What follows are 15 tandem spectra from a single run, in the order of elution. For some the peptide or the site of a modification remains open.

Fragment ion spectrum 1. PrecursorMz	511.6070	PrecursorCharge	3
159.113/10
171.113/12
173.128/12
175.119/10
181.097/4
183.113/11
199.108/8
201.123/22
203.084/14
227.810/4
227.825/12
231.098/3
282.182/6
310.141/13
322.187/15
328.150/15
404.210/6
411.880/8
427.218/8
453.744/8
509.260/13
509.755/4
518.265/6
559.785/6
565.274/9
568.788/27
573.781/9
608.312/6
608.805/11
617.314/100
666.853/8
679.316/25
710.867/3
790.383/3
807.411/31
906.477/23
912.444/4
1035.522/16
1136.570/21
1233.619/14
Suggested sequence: ISVPTEVKNNEFR (0.99)
Theoretical neutral mass: 1531.7995 Da
Identified fragments: 171.113 = PT-CO internal, 173.128 = a2, 175.119 = y1, 181.097 = PT-H2O internal, 183.113 = b2-H2O, 199.108 = PT internal, 201.123 = b2, 231.098 = TE internal, 282.182 = b3-H2O, 310.141 = PTE-H2O internal, 322.187 = y2, 328.150 = PTE internal, 404.210 = y6^2, 411.880 = y10^3, 427.218 = VPTE internal, 453.744 = y7^2, 509.260 = y8-H2O^2, 509.755 = y8-NH3^2, 518.265 = y8^2, 559.785 = y9-H2O^2, 565.274 = y4, 568.788 = y9^2, 608.312 = y10-H2O^2, 608.805 = y10-NH3^2, 617.314 = y10^2, 666.853 = y11^2, 679.316 = y5, 790.383 = y6-NH3, 807.411 = y6, 906.477 = y7, 1035.522 = y8, 1136.570 = y9, 1233.619 = y10

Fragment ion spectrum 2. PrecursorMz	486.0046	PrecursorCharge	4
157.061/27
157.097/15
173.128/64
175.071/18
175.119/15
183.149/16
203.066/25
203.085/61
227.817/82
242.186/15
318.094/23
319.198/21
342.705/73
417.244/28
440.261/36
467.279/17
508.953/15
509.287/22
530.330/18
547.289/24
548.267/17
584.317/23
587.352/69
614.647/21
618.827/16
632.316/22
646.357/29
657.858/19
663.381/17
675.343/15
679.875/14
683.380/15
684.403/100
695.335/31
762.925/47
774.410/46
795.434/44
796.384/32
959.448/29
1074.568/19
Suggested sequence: VSDDPLKVKYTFNDTAK (0.99)
Theoretical neutral mass: 1939.9891 Da
Identified fragments: 318.094 = SDD internal, 319.198 = y3, 508.953 = y13^3, 509.287 = y13^3 isotope, 547.289 = y14^3, 548.267 = y5, 614.647 = y16^3, 657.858 = y11^2, 695.335 = y6, 762.925 = y13^2, 796.384 = y7, 959.448 = y8
Probably mixed in: VGVKFDQPGLGNVK, 3+, precursor 486.61. Ions: 157.097 = b2, 417.244 = y4, 530.330 = y5, 587.352 = y6, 646.357 = b6, 684.403 = y7, 774.410 = b7

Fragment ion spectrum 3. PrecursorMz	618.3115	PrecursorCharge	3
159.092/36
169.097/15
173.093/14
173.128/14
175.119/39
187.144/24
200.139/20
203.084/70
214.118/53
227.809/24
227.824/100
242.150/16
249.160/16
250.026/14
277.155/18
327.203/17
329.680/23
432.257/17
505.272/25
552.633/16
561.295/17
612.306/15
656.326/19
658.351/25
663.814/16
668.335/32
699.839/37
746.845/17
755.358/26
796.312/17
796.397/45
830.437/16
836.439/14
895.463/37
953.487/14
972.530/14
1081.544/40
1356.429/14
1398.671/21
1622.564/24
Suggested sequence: VNLQSTEWVQYSKDR (0.99)
Theoretical neutral mass: 1851.9115 Da
Identified fragments: 159.092 = imm W, 175.119 = y1, 214.118 = b2, 242.150 = LQ internal, 327.203 = b3, 505.272 = y4, 612.306 = prec-H2O^3, 656.326 = y10^2, 668.335 = y5, 699.839 = y11^2, 755.358 = b7-NH3, 796.397 = y6, 895.463 = y7, 1081.544 = y8, 1398.671 = y11

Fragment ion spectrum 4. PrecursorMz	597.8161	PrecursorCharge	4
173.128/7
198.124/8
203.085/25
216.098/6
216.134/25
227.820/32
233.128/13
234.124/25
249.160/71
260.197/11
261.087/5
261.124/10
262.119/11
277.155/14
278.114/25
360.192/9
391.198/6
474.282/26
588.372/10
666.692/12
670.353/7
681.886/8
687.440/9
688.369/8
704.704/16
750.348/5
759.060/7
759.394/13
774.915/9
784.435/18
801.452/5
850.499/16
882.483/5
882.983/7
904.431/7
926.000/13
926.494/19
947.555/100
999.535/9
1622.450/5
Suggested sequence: IYNFSSKDAAESKPYVSQLLK (0.99)
Theoretical neutral mass: 2387.2373 Da
Identified fragments: 198.124 = SK-H2O internal, 216.098 = SQ internal, 216.134 = SK internal, 233.128 = PY-CO internal, 234.124 = NF-CO internal, 249.160 = a2, 260.197 = y2, 261.124 = PY internal, 262.119 = NF internal, 277.155 = b2, 278.114 = YN internal, 360.192 = PYV internal, 391.198 = b3, 474.282 = y8^2, 588.372 = y5, 666.692 = y18^3, 681.886 = y12^2, 687.440 = y6, 688.369 = PYVSQL internal, 704.704 = y19^3, 759.060 = y20^3, 759.394 = y20^3 isotope, 774.915 = y14^2, 850.499 = y7, 882.483 = y16^2, 882.983 = y16^2 isotope, 926.000 = y17^2, 926.494 = y17^2 isotope, 947.555 = y8, 999.535 = y18^2

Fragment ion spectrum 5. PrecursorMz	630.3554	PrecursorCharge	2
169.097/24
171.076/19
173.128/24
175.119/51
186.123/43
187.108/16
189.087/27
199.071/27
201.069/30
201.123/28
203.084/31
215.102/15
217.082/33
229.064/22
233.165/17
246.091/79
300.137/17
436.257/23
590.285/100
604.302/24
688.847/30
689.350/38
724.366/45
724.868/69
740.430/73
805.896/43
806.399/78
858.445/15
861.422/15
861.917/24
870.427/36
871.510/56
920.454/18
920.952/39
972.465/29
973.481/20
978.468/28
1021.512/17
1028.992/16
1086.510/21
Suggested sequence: ISSTPAMLAQLK (0.60)
Identified fragments: 173.128 = a2, 201.123 = b2, 436.257 = y8^2, 871.510 = y8

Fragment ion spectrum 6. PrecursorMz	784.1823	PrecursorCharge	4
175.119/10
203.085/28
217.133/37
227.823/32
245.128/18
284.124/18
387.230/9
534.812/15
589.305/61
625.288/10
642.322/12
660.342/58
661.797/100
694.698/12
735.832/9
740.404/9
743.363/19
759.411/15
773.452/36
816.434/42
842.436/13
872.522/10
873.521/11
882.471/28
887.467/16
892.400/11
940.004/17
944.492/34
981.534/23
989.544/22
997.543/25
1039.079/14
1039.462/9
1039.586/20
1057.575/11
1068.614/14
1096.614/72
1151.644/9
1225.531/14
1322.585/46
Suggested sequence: AEGGRGVLLSGVPGTDKANVVVIGAGVAGTNAAR (0.90)
Theoretical neutral mass: 3132.7004 Da
Identified fragments: 175.119 = y1, 589.305 = y6, 660.342 = y7, 740.404 = b8, 759.411 = y8, 816.434 = y9, 887.467 = y10, 940.004 = b20^2, 944.492 = y11, 989.544 = b21^2, 997.543 = b11, 1039.079 = b22^2, 1039.586 = b22^2 isotope, 1057.575 = y12, 1068.614 = a12, 1096.614 = b12

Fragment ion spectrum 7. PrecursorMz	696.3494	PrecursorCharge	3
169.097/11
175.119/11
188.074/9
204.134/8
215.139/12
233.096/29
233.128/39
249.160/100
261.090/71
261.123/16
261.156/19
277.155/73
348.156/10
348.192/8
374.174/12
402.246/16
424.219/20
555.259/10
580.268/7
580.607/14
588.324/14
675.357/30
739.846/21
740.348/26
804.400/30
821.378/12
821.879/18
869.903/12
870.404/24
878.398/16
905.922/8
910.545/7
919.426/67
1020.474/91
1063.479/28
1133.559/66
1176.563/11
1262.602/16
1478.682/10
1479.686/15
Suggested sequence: TGLSMGEHQAITTAAWGISR (0.60)
Identified fragments: 175.119 = y1
Probably mixed in: YLAPYSGSAIGQHWMYGGK, 3+, precursor 696.00. Ions: 204.134 = y2, 261.156 = y3, 277.155 = b2, 348.192 = b3, 424.219 = y4, 555.259 = y5, 878.398 = y7, 1063.479 = y9, 1176.563 = y10, 1478.682 = y14

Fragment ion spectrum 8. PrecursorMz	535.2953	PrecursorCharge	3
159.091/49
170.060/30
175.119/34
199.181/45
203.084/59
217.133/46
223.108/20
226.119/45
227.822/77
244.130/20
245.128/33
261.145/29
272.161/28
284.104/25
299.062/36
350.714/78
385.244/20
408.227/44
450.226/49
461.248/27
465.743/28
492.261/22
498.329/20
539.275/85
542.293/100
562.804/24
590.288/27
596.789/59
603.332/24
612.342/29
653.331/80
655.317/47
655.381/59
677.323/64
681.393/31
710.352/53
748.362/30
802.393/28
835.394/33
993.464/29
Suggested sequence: ILSALLSASASEQASR (0.99)
Theoretical neutral mass: 1602.8577 Da
Identified fragments: 175.119 = y1, 199.181 = a2, 245.128 = y2-NH3, 272.161 = LSA internal, 385.244 = b4, 461.248 = y4, 498.329 = b5, 590.288 = y5, 677.323 = y6, 748.362 = y7, 835.394 = y8, 993.464 = y10

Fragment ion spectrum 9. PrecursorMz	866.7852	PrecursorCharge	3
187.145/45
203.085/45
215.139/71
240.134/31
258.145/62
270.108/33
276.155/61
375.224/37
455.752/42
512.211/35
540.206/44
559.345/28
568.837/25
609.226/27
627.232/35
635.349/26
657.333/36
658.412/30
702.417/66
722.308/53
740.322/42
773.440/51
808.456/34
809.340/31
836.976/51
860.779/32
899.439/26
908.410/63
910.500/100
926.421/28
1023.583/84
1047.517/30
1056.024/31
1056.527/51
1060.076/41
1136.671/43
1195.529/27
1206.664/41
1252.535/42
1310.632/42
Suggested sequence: ESDAHSLSVGPDGPLLLHDVALVEK (0.99)
Theoretical neutral mass: 2597.3337 Da
Identified fragments: 258.145 = y2-H2O, 270.108 = GPD internal, 276.155 = y2, 375.224 = y3, 455.752 = y8^2, 512.211 = a5, 540.206 = b5, 559.345 = y5, 568.837 = y10^2, 609.226 = b6-H2O, 627.232 = b6, 658.412 = y6, 702.417 = y13^2, 722.308 = b7-H2O, 740.322 = b7, 773.440 = y7, 808.456 = y15^2, 809.340 = b8-H2O, 860.779 = prec-H2O^3, 908.410 = b9-H2O, 910.500 = y8, 926.421 = b9, 1023.583 = y9, 1056.024 = b21^2, 1056.527 = b21^2 isotope, 1136.671 = y10, 1195.529 = b12, 1252.535 = b13

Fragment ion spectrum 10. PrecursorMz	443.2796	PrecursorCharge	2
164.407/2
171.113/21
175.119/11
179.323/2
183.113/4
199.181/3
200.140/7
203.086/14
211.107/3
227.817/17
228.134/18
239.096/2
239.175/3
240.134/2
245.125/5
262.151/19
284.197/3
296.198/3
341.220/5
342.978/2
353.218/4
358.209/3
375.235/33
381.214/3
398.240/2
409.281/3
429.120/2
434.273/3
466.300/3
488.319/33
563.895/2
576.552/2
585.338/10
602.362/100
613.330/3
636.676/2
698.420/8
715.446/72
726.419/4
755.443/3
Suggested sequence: GLLNLLSR (0.99)
Theoretical neutral mass: 884.5444 Da
Identified fragments: 171.113 = b2, 175.119 = y1, 200.140 = LN-CO internal, 228.134 = LN internal, 245.125 = y2-NH3, 262.151 = y2, 284.197 = b3, 341.220 = LLN internal, 358.209 = y3-NH3, 375.235 = y3, 381.214 = b4-NH3, 398.240 = b4, 434.273 = prec-H2O^2, 488.319 = y4, 585.338 = y5-NH3, 602.362 = y5, 698.420 = y6-NH3, 715.446 = y6

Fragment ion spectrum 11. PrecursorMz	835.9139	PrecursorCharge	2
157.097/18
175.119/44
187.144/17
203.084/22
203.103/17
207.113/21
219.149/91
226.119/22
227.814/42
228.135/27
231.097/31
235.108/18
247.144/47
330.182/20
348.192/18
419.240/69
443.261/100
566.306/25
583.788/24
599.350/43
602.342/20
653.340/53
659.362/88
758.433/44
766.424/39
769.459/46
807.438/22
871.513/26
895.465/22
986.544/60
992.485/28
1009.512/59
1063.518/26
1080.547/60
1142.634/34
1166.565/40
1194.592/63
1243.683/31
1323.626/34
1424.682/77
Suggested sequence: FVTENANELSFPFR (0.99)
Theoretical neutral mass: 1669.8100 Da
Identified fragments: 175.119 = y1, 203.103 = TE-CO internal, 207.113 = SF-CO internal, 219.149 = a2, 231.097 = TE internal, 235.108 = SF internal, 247.144 = b2, 330.182 = b3-H2O, 348.192 = b3, 419.240 = y3, 566.306 = y4, 653.340 = y5, 766.424 = y6, 895.465 = y7, 992.485 = y8-NH3, 1009.512 = y8, 1063.518 = y9-NH3, 1080.547 = y9, 1194.592 = y10, 1323.626 = y11, 1424.682 = y12

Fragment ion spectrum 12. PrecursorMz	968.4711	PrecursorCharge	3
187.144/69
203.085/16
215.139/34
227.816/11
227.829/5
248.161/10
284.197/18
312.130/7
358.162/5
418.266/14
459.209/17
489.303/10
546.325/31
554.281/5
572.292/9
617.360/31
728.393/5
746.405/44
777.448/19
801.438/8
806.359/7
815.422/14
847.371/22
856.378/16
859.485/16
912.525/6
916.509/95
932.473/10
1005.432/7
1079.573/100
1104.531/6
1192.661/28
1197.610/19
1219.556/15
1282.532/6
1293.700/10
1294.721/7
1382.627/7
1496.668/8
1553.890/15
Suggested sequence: TIEDLKTMGDDYNNTLYGIEAGAGLTK (0.99)
Theoretical neutral mass: 2902.3906 Da
Identified fragments: 187.144 = a2, 215.139 = b2, 248.161 = y2, 358.162 = IED internal, 418.266 = y4, 459.209 = b4, 489.303 = y5, 546.325 = y6, 554.281 = b5-H2O, 572.292 = b5, 617.360 = y7, 728.393 = y8-H2O, 746.405 = y8, 801.438 = b7, 847.371 = b15-H2O^2, 856.378 = b15^2, 859.485 = y9, 916.509 = y10, 932.473 = b8, 1079.573 = y11, 1104.531 = b10, 1192.661 = y12, 1219.556 = b11, 1293.700 = y13, 1382.627 = b12, 1496.668 = b13

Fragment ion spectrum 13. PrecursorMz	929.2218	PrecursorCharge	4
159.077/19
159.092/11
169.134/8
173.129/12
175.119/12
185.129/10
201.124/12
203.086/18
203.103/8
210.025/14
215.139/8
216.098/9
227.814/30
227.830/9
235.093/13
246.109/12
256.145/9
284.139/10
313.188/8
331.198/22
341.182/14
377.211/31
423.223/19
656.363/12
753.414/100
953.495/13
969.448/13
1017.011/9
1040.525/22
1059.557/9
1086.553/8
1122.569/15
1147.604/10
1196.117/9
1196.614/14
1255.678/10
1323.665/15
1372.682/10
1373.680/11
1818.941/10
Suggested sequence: SASIVDPDFVWKRTDQWIVFPWSAEPPVEPSK (0.90)
Theoretical neutral mass: 3712.8566 Da
Identified fragments: 159.077 = b2, 159.092 = imm W, 173.129 = SI-CO internal, 201.124 = SI internal, 246.109 = b3, 256.145 = PW-CO internal, 284.139 = PW internal, 313.188 = y3-H2O, 331.198 = y3, 341.182 = b4-H2O, 377.211 = y7^2, 423.223 = EPPV internal, 656.363 = y6, 753.414 = y7, 953.495 = y9, 1040.525 = y10, 1122.569 = b19^2, 1196.117 = b20^2, 1196.614 = b20^2 isotope, 1323.665 = y12, 1372.682 = b23-NH3^2

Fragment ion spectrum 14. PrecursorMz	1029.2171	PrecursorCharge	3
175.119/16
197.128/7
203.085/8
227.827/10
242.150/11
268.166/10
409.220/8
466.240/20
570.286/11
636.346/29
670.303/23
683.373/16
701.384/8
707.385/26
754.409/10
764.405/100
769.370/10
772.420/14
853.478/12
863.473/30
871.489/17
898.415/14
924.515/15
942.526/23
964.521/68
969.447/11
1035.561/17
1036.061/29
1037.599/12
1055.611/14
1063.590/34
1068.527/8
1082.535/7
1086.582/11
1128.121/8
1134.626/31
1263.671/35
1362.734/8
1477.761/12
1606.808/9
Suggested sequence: LQPGSWYALPQSPQLFKQLLQVAGMER (0.60)
Identified fragments: 175.119 = y1, 242.150 = b2, 701.384 = y12-H2O^2, 1035.561 = b18^2, 1036.061 = b18^2 isotope, 1477.761 = y26-H2O^2
Probably mixed in: ALSGASSIALALPVASAEDVEAVTVGAGLGAYR, 3+, precursor 1029.55. Ions: 409.220 = y3, 466.240 = y4, 636.346 = y6, 707.385 = y7, 764.405 = y8, 863.473 = y9, 871.489 = b10, 942.526 = b11, 964.521 = y10, 1055.611 = b12, 1063.590 = y11, 1134.626 = y12, 1263.671 = y13, 1362.734 = y14, 1606.808 = y16

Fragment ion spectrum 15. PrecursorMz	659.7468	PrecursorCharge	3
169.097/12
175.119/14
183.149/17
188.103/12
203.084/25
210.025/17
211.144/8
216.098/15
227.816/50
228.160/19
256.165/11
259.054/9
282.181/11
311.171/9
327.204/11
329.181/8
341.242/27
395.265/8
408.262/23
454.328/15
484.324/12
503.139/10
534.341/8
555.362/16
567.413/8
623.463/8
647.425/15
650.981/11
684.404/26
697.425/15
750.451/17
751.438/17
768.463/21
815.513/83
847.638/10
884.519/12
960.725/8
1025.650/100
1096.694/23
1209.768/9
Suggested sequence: NTLIAALAIAPLPAILVFR (0.99)
Theoretical neutral mass: 1976.2187 Da
Identified fragments: 169.097 = AP internal, 175.119 = y1, 183.149 = PL-CO internal, 188.103 = a2, 211.144 = PL internal, 216.098 = b2, 256.165 = IAA internal, 282.181 = IAP internal, 311.171 = b3-H2O, 327.204 = AALA internal, 329.181 = b3, 395.265 = IAPL internal, 408.262 = y7^2, 534.341 = y4, 647.425 = y5, 697.425 = b7, 750.451 = b8-H2O, 751.438 = b8-NH3, 768.463 = b8, 815.513 = y7, 1025.650 = y9, 1096.694 = y10, 1209.768 = y11

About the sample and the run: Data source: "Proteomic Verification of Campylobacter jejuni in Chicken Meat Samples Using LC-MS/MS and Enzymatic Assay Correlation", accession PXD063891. Bacterial colonies isolated from retail chicken meat, screened with a chromogenic hippuricase assay for Campylobacter jejuni, were analysed by shotgun proteomics to verify species identity. Isolates with both positive and negative enzymatic results were included. Colonies lysed in urea or SDS loading buffer with heat, short SDS-PAGE stacking into one band, in-gel trypsin digestion, desalting; nanoLC C18 20-min gradient, Orbitrap Exploris 240 positive mode DDA. Conditions of this sample: material: bacterial colonies isolated from retail chicken meat; medium: selective agar, microaerobic, 37 °C; extract: whole-cell lysate, in-gel trypsin digest. Protease used: trypsin. For these measurements the instrument was Orbitrap Exploris 240.